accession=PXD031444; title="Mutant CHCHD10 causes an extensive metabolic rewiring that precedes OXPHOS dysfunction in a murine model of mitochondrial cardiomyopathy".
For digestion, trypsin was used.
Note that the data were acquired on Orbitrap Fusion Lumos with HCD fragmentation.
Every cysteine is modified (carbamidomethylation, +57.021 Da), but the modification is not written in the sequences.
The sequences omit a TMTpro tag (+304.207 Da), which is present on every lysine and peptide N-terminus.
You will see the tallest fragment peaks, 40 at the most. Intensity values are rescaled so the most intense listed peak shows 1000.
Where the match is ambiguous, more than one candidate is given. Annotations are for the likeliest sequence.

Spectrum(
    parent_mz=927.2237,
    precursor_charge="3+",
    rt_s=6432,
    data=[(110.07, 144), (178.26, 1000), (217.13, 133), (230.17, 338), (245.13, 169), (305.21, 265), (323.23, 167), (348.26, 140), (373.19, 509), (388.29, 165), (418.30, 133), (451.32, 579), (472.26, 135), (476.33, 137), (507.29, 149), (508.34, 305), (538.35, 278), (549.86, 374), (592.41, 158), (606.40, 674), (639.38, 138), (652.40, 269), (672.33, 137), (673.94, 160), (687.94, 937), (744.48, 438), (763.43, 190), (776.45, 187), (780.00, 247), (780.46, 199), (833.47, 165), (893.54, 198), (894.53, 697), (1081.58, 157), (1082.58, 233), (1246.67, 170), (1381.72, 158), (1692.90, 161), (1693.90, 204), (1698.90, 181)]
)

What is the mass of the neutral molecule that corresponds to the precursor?
2778.649 Da, the result of (m/z minus 1.00728) times 3.

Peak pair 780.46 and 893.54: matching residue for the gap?
A residue mass of 113.08, that of leucine or isoleucine (L/I), matches the observed gap of 113.08.

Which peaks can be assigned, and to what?
| m/z | ion |
|---|---|
| 305.21 | tag ion |
| 451.32 | y1 |
| 476.33 | b3²⁺ |
| 538.35 | y2 |
| 549.86 | b4²⁺ |
| 606.40 | b5²⁺ |
| 652.40 | y3 |
| 687.94 | b6²⁺ |
| 744.48 | b7²⁺ |
| 763.43 | y4-NH3 |
| 780.00 | b8²⁺ |
| 780.46 | y4 |
| 893.54 | y5 |
| 894.53 | b10²⁺ |

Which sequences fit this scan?
- KLTFLYLANDVIQNSK (99%)